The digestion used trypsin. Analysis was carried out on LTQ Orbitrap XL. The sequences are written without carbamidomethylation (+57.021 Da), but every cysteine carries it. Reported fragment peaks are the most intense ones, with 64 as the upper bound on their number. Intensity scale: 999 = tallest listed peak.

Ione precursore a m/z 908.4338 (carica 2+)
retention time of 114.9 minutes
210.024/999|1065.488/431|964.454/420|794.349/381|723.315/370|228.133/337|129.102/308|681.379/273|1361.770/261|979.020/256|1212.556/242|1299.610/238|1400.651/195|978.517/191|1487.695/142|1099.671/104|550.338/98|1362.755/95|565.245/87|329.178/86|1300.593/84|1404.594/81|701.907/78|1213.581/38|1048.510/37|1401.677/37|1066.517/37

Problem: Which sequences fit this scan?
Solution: LNTSTSFTGLAGTSSDEK
ID confidence: 99%

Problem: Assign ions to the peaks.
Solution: 565.245 = y5 | 723.315 = y7 | 794.349 = y8 | 964.454 = y10 | 1065.488 = y11 | 1212.556 = y12 | 1299.610 = y13 | 1400.651 = y14 | 1487.695 = y15 | 228.133 = b2 | 329.178 = b3 | 129.102 = y1-H2O